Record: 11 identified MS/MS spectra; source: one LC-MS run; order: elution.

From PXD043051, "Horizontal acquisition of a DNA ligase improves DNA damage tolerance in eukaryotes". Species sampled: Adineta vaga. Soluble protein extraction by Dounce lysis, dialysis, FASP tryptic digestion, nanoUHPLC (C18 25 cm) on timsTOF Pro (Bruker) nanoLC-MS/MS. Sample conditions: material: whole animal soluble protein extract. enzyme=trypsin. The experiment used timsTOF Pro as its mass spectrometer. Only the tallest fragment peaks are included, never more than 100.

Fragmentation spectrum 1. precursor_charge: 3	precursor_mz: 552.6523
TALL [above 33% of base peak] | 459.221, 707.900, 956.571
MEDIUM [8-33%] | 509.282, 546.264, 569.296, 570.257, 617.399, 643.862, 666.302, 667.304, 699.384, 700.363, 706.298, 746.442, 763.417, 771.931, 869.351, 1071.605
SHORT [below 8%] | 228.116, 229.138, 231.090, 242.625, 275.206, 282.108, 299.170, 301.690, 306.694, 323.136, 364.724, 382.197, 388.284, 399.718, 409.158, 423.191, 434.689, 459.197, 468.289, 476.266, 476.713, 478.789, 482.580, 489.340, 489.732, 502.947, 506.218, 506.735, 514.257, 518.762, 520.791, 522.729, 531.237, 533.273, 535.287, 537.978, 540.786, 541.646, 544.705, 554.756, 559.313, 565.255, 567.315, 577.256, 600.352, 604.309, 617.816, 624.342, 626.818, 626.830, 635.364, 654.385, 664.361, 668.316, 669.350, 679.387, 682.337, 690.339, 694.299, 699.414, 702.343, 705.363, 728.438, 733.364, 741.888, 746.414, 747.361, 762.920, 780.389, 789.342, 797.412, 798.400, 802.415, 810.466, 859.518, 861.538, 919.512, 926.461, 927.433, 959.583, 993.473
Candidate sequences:
1. LQGASKDPIEQTIKK	very strong
Explained intensity: 48%
Interpreted peaks: y2 at 275.206, y4 at 489.340, y5 at 617.399, y6 at 746.442, y7 at 859.518, y8 at 956.571, y8²⁺ at 478.789, y9 at 1071.605, y10²⁺ at 600.352, y11²⁺ at 643.862, y12²⁺ at 679.387, y13²⁺ at 707.900, y14²⁺ at 771.931, b3 at 299.170, b7 at 700.363, b8 at 797.412, y6-H2O at 728.438, y6-H2O²⁺ at 364.724, y11-NH3²⁺ at 635.364, y13-NH3²⁺ at 699.384, y14-H2O²⁺ at 762.920, y14-NH3²⁺ at 763.417, b6-H2O at 567.315, b8-NH3 at 780.389, b14-H2O²⁺ at 746.414, internal-PIEQT at 569.296

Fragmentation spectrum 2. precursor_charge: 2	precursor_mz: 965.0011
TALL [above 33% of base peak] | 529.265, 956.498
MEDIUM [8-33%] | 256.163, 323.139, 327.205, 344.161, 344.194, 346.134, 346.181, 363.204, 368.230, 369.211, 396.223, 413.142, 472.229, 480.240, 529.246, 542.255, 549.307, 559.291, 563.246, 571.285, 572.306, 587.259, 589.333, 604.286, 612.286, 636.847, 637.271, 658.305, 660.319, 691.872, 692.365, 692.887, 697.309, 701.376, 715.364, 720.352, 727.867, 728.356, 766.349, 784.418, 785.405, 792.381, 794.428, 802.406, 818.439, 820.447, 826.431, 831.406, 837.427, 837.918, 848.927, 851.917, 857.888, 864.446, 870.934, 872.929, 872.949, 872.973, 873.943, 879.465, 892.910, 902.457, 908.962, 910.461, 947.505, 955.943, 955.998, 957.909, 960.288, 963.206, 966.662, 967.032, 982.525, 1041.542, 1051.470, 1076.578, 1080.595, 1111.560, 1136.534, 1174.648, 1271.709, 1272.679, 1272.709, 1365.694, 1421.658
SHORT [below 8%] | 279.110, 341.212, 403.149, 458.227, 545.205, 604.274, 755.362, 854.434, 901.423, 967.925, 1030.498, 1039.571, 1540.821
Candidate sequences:
1. LAAASDEPVKETQNLQSK	very strong
Explained intensity: 42%
Interpreted peaks: y5 at 589.333, y7 at 818.439, y10 at 1174.648, y11 at 1271.709, y15²⁺ at 837.427, y16²⁺ at 872.949, b3 at 256.163, b4 at 327.205, b6 at 529.265, b7 at 658.305, b8 at 755.362, b9 at 854.434, b10 at 982.525, b11 at 1111.560, b14²⁺ at 727.867, b15²⁺ at 784.418, y3-H2O at 344.194, y5-NH3 at 572.306, y12-H2O²⁺ at 691.872, y12-NH3²⁺ at 692.365, y16-NH3²⁺ at 864.446, b5-H2O at 396.223, a9 at 826.431, p-H2O²⁺ at 955.998, p-NH3²⁺ at 956.498, internal-TQN at 344.161, internal-ASDE at 403.149, y11 M+1 at 1272.709

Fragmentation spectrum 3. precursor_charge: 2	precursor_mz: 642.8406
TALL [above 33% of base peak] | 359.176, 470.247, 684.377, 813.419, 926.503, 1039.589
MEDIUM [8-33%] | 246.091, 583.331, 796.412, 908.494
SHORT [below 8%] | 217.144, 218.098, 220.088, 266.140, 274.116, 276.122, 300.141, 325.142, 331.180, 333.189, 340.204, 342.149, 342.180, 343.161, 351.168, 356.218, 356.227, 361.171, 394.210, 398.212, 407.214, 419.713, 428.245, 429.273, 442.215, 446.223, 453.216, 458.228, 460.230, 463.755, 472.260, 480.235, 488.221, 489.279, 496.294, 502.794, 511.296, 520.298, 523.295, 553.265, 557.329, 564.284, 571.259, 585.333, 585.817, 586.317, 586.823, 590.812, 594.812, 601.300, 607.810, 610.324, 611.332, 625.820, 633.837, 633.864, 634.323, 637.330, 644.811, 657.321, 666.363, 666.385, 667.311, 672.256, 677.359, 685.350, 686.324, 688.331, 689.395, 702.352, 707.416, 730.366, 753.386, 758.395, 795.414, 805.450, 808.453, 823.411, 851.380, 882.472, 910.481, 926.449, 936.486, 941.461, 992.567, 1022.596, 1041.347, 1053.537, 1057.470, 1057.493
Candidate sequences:
1. NMLIETLHTGR	very strong
Explained intensity: 72%
Interpreted peaks: y3 at 333.189, y4 at 470.247, y5 at 583.331, y6 at 684.377, y7 at 813.419, y7²⁺ at 407.214, y8 at 926.503, y8²⁺ at 463.755, y9 at 1039.589, y9²⁺ at 520.298, y10²⁺ at 585.817, b2 at 246.091, b3 at 359.176, b4 at 472.260, b5 at 601.300, b6 at 702.352, b9 at 1053.537, y4-NH3 at 453.216, y6-H2O at 666.363, y7-H2O at 795.414, y7-H2O²⁺ at 398.212, y8-H2O at 908.494, y9-H2O²⁺ at 511.296, b3-NH3 at 342.149, a2 at 218.098, a3 at 331.180, p-H2O²⁺ at 633.837, p-NH3²⁺ at 634.323, internal-LIE at 356.218, y10²⁺ M+1 at 586.317

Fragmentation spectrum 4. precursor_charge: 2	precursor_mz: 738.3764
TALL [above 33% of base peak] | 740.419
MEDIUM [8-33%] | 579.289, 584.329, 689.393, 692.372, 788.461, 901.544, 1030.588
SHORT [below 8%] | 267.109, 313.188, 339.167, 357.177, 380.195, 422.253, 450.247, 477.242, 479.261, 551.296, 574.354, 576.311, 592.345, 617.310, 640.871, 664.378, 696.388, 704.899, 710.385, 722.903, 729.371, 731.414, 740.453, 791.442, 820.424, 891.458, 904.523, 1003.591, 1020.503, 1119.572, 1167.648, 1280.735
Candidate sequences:
1. EINVEAMDAEVKK	strong
Explained intensity: 6%
Interpreted peaks: y5 at 574.354, y7 at 820.424, y8 at 891.458, y9 at 1020.503, y10 at 1119.572, y11²⁺ at 617.310, b3 at 357.177, b3-H2O at 339.167, p-H2O²⁺ at 729.371

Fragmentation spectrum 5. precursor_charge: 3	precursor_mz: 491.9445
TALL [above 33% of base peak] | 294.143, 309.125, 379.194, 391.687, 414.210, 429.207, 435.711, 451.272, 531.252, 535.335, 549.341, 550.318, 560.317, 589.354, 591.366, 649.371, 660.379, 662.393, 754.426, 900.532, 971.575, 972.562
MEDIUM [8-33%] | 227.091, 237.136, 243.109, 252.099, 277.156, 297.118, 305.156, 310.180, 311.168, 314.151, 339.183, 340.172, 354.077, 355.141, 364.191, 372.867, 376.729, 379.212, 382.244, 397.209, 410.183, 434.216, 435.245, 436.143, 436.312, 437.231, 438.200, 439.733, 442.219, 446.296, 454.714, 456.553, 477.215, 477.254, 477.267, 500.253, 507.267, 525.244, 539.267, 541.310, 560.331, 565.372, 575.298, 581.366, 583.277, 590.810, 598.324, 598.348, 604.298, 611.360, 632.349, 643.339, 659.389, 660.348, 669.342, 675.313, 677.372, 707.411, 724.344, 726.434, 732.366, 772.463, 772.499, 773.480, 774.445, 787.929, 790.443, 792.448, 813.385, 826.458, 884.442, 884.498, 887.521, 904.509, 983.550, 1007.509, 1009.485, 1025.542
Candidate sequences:
1. FLNQAGALVHIYK	strong
Explained intensity: 13%
Interpreted peaks: y2 at 310.180, y4 at 560.317, y5 at 659.389, y6 at 772.463, y8 at 900.532, y9 at 971.575, y10²⁺ at 550.318

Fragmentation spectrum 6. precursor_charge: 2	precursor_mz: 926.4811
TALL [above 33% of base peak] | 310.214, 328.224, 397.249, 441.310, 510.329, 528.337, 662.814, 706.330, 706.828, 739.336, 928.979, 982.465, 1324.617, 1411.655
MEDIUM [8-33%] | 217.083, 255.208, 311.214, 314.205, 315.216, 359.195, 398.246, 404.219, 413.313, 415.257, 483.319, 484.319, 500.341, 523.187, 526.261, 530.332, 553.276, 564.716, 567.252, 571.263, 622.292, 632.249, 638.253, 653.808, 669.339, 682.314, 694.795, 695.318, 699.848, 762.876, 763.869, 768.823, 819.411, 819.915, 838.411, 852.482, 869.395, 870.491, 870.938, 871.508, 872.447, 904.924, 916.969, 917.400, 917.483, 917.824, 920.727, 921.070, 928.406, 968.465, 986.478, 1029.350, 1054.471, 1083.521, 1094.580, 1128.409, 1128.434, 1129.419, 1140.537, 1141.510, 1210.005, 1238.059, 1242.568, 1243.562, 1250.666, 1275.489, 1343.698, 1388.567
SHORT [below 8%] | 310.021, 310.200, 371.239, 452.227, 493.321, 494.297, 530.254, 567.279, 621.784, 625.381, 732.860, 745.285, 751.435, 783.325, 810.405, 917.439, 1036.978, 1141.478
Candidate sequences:
1. ITLISPSGTPSEMISYR	very strong
Explained intensity: 49%
Interpreted peaks: y5 at 669.339, y8 at 982.465, y9 at 1083.521, y10 at 1140.537, y12 at 1324.617, y12²⁺ at 662.814, y13 at 1411.655, y13²⁺ at 706.330, y14²⁺ at 762.876, y15²⁺ at 819.411, b3 at 328.224, b4 at 441.310, b5 at 528.337, b9 at 870.491, y12-H2O²⁺ at 653.808, y15-H2O²⁺ at 810.405, b3-H2O at 310.214, b5-H2O at 510.329, b8-H2O at 751.435, b9-H2O at 852.482, a4 at 413.313, a5 at 500.341, p-H2O²⁺ at 917.483, internal-SE at 217.083, internal-LIS at 314.205, internal-TLIS at 415.257, y13²⁺ M+1 at 706.828, y15²⁺ M+1 at 819.915

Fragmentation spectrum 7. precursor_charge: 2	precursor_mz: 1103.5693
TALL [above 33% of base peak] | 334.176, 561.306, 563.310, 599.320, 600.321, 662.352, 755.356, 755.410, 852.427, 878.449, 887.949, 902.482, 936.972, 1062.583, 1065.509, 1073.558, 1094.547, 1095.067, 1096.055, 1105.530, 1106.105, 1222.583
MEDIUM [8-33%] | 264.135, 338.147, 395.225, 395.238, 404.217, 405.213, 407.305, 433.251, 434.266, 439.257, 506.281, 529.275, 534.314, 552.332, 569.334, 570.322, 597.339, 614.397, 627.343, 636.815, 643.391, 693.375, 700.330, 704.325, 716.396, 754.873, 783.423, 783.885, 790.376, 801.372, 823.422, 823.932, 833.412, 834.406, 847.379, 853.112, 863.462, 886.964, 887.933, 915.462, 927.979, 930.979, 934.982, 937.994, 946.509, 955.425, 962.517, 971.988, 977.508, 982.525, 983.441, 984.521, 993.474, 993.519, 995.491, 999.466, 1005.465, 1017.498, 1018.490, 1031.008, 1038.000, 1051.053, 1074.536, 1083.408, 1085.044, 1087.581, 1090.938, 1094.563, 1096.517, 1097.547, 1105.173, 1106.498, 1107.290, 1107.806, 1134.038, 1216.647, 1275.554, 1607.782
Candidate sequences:
1. GYLVAGTGNKVEDFGVGFFTK	very strong
Explained intensity: 27%
Interpreted peaks: y3 at 395.225, y5 at 599.320, y7 at 755.410, y8 at 902.482, y9 at 1017.498, y15²⁺ at 823.422, y18²⁺ at 936.972, y19²⁺ at 993.519, b3 at 334.176, b4 at 433.251, b6 at 561.306, b7 at 662.352, b9 at 833.412, b15²⁺ at 754.873, b16 at 1607.782, y17-H2O²⁺ at 878.449, y18-H2O²⁺ at 927.979, y19-H2O²⁺ at 984.521, p-H2O²⁺ at 1094.563, p-NH3²⁺ at 1095.067

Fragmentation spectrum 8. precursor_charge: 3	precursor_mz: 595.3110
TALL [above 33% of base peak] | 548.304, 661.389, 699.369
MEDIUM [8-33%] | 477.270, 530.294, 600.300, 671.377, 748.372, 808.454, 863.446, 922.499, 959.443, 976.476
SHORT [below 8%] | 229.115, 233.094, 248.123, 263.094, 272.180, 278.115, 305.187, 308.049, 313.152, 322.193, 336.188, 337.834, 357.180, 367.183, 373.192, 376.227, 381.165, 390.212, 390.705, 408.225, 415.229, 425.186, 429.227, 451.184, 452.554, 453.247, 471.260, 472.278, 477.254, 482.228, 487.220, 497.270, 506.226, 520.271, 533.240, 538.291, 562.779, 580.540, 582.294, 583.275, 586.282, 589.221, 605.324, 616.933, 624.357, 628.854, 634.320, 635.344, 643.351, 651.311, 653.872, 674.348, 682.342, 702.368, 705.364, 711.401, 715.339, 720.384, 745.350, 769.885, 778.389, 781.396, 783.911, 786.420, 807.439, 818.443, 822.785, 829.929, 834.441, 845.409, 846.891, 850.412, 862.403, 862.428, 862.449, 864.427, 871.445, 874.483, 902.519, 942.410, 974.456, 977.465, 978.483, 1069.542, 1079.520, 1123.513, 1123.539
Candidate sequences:
1. DINKEVYNFLATASAK	very strong
Explained intensity: 60%
Interpreted peaks: y3 at 305.187, y5 at 477.270, y6 at 548.304, y7 at 661.389, y8 at 808.454, y9 at 922.499, b2 at 229.115, b4 at 471.260, b5 at 600.300, b6 at 699.369, b7 at 862.428, b8 at 976.476, b9 at 1123.539, y6-H2O at 530.294, y7-H2O²⁺ at 322.193, y14-NH3²⁺ at 769.885, b4-H2O at 453.247, b5-H2O at 582.294, b5-NH3 at 583.275, b6-NH3 at 682.342, b7-NH3 at 845.409, b8-NH3 at 959.443, a6 at 671.377, a7 at 834.441, internal-YN at 278.115, internal-EVYN at 506.226

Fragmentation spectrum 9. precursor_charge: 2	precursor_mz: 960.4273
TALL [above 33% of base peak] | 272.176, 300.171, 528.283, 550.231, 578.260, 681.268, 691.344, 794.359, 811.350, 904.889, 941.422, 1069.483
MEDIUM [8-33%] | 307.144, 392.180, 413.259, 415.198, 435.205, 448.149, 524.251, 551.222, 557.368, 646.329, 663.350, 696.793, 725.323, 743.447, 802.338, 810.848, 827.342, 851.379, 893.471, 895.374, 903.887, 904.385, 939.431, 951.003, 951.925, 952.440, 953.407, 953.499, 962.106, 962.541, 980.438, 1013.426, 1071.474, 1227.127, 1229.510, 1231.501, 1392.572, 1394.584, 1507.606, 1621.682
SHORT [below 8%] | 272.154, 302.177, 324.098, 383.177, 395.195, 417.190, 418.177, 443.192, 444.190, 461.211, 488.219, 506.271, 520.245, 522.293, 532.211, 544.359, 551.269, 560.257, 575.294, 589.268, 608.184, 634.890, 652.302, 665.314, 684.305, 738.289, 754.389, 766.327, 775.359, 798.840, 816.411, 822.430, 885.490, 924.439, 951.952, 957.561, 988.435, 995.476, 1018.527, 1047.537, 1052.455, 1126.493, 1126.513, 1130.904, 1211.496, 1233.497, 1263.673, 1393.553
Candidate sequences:
1. IWLDYC(+57.02)QFLMDQC(+57.02)K	very strong
Explained intensity: 65%
Interpreted peaks: y2 at 307.144, y3 at 435.205, y4 at 550.231, y5 at 681.268, y6 at 794.359, y7 at 941.422, y8 at 1069.483, y9 at 1229.510, y10 at 1392.572, y10²⁺ at 696.793, y11 at 1507.606, y12²⁺ at 810.848, y13²⁺ at 903.887, b2 at 300.171, b3 at 413.259, b4 at 528.283, b5 at 691.344, b6 at 851.379, b8 at 1126.513, y3-H2O at 417.190, y3-NH3 at 418.177, y8-NH3 at 1052.455, y9-H2O at 1211.496, y12-NH3²⁺ at 802.338, y13-NH3²⁺ at 895.374, a2 at 272.176, a5 at 663.350, p-NH3²⁺ at 951.925, internal-LDY at 392.180, internal-WLD at 415.198, internal-LMDQ at 488.219, internal-WLDY at 578.260, y12²⁺ M+1 at 811.350, y13²⁺ M+1 at 904.385, y13²⁺ M+2 at 904.889

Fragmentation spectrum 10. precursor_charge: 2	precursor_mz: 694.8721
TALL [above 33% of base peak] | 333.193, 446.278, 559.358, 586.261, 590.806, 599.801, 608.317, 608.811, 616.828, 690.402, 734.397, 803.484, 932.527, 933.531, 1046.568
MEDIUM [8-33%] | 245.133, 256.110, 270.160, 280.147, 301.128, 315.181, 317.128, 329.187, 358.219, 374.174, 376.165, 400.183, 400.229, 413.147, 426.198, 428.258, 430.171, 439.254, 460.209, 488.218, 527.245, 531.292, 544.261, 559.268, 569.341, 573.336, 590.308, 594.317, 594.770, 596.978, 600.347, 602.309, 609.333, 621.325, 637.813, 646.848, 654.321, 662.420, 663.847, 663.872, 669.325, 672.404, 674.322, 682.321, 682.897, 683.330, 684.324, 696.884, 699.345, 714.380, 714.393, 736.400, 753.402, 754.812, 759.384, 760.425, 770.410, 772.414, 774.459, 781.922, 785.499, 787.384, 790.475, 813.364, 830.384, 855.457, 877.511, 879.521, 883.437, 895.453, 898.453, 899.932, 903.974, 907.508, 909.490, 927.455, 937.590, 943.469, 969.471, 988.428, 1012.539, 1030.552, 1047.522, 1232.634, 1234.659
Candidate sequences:
1. GVWNELMLIWK	very strong
Explained intensity: 40%
Interpreted peaks: y2 at 333.193, y3 at 446.278, y4 at 559.358, y5 at 690.402, y6 at 803.484, y7 at 932.527, y8 at 1046.568, y9²⁺ at 616.828, b5 at 586.261, b6 at 699.345, b7 at 830.384, b8 at 943.469, y9-NH3²⁺ at 608.317, b6-NH3 at 682.321, b7-NH3 at 813.364, a3 at 315.181, internal-ELM at 374.174, internal-WNE at 430.171, internal-NELM at 488.218, y7 M+1 at 933.531

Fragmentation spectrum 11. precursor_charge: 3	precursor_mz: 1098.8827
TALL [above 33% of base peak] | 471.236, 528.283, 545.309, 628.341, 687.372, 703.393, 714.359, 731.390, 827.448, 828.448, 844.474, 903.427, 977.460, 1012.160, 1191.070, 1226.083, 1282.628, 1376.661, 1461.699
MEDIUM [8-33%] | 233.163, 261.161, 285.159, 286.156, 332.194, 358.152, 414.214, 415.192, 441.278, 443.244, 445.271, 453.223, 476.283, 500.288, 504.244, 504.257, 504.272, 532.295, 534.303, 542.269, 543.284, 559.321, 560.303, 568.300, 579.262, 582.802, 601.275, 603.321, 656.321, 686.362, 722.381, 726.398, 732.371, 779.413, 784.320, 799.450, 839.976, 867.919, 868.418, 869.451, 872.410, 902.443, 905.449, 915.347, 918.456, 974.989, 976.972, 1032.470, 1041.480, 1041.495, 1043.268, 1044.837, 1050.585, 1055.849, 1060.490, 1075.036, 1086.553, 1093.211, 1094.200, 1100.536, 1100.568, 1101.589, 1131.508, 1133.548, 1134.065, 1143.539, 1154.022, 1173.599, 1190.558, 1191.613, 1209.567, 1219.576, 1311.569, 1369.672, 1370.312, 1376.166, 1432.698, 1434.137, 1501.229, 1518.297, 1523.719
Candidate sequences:
1. FLLGNWIADALQFAKNEEDIHFYNLNAK	strong
Explained intensity: 48%
Interpreted peaks: y3 at 332.194, y4 at 445.271, y5 at 559.321, y6 at 722.381, y7 at 869.451, y9²⁺ at 560.303, y14²⁺ at 867.919, y15²⁺ at 903.427, y16²⁺ at 976.972, y20²⁺ at 1190.558, y21²⁺ at 1226.083, y22²⁺ at 1282.628, y24²⁺ at 1432.698, b2 at 261.161, b5 at 545.309, b6 at 731.390, b7 at 844.474, b10 at 1101.589, b5-NH3 at 528.283, b6-NH3 at 714.359, b7-NH3 at 827.448, a2 at 233.163, a6 at 703.393, p-NH3³⁺ at 1093.211, internal-GNW at 358.152, internal-NWI at 414.214, internal-LGNW at 471.236, y14²⁺ M+1 at 868.418, y20²⁺ M+1 at 1191.070